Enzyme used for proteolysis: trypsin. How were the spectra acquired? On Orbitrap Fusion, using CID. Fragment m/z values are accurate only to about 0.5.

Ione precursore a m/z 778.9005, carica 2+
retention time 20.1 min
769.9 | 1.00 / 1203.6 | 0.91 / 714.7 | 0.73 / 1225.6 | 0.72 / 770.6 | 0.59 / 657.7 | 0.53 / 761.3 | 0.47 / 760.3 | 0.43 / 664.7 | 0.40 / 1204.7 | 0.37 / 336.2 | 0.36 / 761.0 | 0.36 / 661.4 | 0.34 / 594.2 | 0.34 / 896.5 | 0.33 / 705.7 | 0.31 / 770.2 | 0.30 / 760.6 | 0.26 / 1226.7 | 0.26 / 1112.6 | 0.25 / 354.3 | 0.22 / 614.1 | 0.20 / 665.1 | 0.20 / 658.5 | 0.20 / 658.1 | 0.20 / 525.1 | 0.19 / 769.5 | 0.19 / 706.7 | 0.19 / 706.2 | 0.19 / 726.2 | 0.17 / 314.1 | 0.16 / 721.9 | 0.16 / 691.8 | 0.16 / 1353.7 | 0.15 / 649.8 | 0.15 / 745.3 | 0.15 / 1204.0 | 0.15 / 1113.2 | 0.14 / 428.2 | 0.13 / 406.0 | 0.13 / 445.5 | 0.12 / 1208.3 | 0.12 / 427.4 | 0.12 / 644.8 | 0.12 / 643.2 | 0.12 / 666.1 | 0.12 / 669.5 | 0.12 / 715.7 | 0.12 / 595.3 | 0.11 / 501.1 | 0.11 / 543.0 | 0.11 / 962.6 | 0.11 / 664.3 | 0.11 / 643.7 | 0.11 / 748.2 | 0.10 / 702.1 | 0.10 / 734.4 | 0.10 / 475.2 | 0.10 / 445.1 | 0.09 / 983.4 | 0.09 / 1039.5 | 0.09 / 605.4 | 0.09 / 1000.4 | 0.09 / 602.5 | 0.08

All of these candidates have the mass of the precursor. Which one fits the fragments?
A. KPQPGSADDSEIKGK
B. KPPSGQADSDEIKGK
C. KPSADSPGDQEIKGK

KPQPGSADDSEIKGK, candidate A.

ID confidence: 0.99
Peaks accounted for: 769.9 [p-H2O++], 1203.6 [y12], 1225.6 [b12], 336.2 [b3-H2O], 661.4 [y6], 896.5 [b9], 1226.7 [b12 isotope], 1112.6 [b11], 354.3 [b3], 1353.7 [b13], 427.4 [y4-H2O], 962.6 [y9], 983.4 [b10], 602.5 [y12++]